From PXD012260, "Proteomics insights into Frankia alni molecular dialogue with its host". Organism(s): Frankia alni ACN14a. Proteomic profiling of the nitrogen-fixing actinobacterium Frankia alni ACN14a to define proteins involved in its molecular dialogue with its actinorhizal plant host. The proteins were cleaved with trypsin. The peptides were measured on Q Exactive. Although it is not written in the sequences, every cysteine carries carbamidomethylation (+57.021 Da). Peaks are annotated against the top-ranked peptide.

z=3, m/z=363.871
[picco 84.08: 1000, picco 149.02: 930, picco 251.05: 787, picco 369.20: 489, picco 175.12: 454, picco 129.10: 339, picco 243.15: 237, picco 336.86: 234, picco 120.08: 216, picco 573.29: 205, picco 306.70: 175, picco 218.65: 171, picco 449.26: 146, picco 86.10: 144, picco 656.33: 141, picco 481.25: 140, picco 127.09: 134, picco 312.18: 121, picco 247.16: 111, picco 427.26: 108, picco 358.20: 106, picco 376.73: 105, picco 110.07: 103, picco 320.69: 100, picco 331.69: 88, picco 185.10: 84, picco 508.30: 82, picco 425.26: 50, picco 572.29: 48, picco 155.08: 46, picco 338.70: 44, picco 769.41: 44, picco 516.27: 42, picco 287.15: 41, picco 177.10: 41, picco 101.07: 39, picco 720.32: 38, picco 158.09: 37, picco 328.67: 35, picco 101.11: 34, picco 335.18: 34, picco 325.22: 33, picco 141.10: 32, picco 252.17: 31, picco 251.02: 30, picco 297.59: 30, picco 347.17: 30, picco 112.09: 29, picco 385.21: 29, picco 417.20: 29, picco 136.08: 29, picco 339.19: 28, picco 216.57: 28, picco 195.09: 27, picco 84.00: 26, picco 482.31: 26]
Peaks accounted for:
175.12: y1
312.18: y2
369.20: y3
185.10: y3^2
516.27: y4
573.29: y5
287.15: y5^2
720.32: y6
417.20: y7^2
481.25: y8^2
129.10: b2^2
158.09: y1-17
656.33: y6-64
769.41: y7-64
385.21: y7-64^2
449.26: y8-64^2
101.11: a1
358.20: parent-17^3
84.08: K-17 immonium
86.10: L/I immonium
110.07: H immonium
112.09: R-17 immonium
120.08: F immonium
Candidate: KKLM(ox)GFGHR
Confidence in the match: 0.99
Chemical formula: C48H80N16O11S | Backbone bonds with an ion: 8 of 8 | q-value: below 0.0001 | From protein: Citrate synthase (gltA, Q0RUE9) | Protein positions: 302-310 | Taxon: Frankia alni | Measured neutral mass: 1088.591 Da | Order not fixed by the main ion series: none